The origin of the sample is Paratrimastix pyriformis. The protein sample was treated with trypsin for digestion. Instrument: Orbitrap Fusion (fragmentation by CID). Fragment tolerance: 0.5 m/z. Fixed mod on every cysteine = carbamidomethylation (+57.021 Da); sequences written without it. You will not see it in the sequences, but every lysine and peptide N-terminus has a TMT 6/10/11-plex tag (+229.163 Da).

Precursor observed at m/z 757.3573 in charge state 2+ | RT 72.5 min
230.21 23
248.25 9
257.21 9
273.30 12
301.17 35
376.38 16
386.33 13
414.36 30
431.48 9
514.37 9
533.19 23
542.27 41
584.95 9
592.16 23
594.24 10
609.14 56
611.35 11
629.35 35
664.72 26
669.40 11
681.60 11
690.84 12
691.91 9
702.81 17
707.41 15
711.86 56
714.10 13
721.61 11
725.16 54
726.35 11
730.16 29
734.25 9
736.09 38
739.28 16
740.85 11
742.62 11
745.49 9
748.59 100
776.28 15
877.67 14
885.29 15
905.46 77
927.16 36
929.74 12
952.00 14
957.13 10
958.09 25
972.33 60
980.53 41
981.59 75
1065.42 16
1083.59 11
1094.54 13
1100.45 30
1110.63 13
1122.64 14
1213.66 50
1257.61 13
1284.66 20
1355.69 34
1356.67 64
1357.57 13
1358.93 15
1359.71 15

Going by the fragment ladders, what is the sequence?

Since the precursor at m/z 757.3573 has charge 2+, its neutral mass is 1512.700 Da.

y ions: C-terminus first, starting mass water plus a proton (19.018):
y? 609.14: +590.12 = a gap (residues unknown)
y? 885.29: +276.15 = a gap (could be E + F, or E + M(+15.99), or L/I + Y, in either order)
y? 972.33: +87.04 = S
y? 1100.45: +128.12 = Q
y? 1213.66: +113.21 = L/I
Taking the last y ion from MH+ leaves 300.05 = A with the terminal +229.16

Stepping through the b ions from the N-terminus, beginning from a proton (1.007):
b1 301.17: +300.16 = A with the terminal +229.16
b2 414.36: +113.19 = L/I
b3 542.27: +127.91 = Q
b4 629.35: +87.08 = S
b5 776.28: +146.93 = F
b6 905.46: +129.18 = E
b7 1065.42: +159.96 = C(+57.02)
b8 1122.64: +57.22 = G
Last b ion to whole peptide (MH+, less water): 373.06 = a gap (residues unknown)

From these steps alone: ALQSFECG<gap 373.06>. Leu and Ile weigh the same, so both are written L.

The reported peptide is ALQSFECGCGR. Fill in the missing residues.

373.06: C(cam)GR, 373.153 by calculation
The peptide's calculated mass is 1512.702 Da.

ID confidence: secure, 99%
Fragment ions:
a1	273.30
b1	301.17
a2	386.33
b2	414.36
a3	514.37
b3	542.27
y5-NH3	592.16
y5	609.14
b4-H2O	611.35
b4	629.35
p-H2O²⁺	748.59
b5	776.28
y7	885.29
b6	905.46
y8	972.33
b7	1065.42
a8	1094.54
y9	1100.45
b8	1122.64
y10	1213.66